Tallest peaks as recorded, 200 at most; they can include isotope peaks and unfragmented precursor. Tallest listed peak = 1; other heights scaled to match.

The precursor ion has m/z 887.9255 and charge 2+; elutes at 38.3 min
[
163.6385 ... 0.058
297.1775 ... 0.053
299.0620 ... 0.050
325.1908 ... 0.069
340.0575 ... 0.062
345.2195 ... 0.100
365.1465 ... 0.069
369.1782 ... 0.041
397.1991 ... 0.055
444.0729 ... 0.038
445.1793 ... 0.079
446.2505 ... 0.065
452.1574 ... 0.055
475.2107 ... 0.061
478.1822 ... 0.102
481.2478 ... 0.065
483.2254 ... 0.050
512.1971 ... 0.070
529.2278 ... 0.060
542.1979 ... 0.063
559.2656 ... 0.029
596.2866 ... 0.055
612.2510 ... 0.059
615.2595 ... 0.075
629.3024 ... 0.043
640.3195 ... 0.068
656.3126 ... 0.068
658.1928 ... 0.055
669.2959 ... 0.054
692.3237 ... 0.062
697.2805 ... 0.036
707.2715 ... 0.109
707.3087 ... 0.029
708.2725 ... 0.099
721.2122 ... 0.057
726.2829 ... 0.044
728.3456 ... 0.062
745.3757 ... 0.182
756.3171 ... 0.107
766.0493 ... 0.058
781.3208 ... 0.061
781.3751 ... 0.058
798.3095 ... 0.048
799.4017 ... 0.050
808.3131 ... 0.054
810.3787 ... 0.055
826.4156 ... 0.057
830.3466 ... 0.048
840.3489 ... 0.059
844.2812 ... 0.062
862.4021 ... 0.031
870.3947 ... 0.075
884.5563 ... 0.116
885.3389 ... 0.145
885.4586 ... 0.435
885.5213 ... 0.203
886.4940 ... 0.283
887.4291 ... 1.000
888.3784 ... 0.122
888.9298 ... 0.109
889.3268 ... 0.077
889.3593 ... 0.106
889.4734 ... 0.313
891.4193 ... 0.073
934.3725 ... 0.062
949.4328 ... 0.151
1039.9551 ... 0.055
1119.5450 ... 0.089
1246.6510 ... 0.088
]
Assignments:
- y3 +AVR, 345.2195
- y8, 862.4021
- y9 +S, 949.4328
- y11 +AV, 1119.5450
- b5, 656.3126
- b7 +AV, 826.4156
Proposed sequence: ELFEHAVSM[Oxidation]APSDAVR
Confidence: highly likely
Mods: oxidation on M9; Elemental formula: C76H119N21O26S; Precursor error: +0.5 ppm; Share of listed intensity explained: 7%; Backbone bonds with an ion: 4 of 15; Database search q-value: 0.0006; Observed mass: 1773.836 Da

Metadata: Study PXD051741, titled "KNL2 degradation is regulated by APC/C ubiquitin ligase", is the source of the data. This sample is of Arabidopsis thaliana origin. Sample conditions: extract: IgG bead affinity purification, in-gel tryptic digest. The sample was digested using trypsin. Acquired on maXis.